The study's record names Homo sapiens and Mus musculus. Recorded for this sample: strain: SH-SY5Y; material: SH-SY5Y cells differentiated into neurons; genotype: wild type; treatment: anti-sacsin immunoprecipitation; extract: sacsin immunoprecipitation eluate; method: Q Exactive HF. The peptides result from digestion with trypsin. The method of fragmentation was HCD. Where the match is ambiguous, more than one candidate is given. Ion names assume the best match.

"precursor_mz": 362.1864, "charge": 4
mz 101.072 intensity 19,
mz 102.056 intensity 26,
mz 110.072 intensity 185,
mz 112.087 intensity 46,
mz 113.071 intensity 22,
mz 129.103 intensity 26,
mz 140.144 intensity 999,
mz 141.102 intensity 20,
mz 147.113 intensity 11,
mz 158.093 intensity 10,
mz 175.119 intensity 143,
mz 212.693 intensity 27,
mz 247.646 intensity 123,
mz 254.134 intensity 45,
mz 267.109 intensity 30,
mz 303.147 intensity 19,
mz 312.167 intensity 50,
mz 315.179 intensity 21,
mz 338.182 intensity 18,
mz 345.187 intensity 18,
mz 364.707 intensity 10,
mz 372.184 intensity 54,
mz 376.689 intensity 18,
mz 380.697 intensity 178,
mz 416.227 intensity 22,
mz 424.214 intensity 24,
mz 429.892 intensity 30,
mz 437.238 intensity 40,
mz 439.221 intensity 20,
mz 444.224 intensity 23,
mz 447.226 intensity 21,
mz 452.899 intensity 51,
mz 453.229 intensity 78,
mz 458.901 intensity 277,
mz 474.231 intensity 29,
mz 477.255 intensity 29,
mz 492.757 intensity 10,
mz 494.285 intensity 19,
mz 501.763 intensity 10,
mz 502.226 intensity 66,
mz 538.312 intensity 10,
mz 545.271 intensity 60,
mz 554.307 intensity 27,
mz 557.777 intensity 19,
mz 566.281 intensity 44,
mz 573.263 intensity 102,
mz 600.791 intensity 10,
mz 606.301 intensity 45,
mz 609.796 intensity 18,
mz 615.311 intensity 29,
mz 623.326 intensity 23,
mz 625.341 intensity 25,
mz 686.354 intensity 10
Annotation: y10+++ at 458.901 | imm(H) at 110.072 | y5++ at 380.697 | y1+ at 175.119 | y3++ at 247.646 | b5+ at 573.263 | SREE internal at 502.226 | a5+ at 545.271 | y5-NH3++ at 372.184 | y4++ at 312.167 | imm(R-NH3) at 112.087 | y4-NH3+ at 606.301 | y5+++ at 254.134 | y8++ at 566.281 | y6++ at 437.238 | y9+++ at 429.892 | HE internal at 267.109 | y3-NH3+ at 477.255 | imm(E) at 102.056 | y4+ at 623.326 | b4+ at 444.224 | a4+ at 416.227 | b3+ at 315.179 | y3+ at 494.285 | b3++ at 158.093 | y7++ at 501.763 | b6+ at 686.354 | y7-H2O++ at 492.757
Candidate: ASREEIHEYRR, probability 99%
PTMs: none
Elemental formula: C60H96N22O20
Theoretical neutral mass: 1444.7171 Da
Backbone bonds with an ion: 9 of 10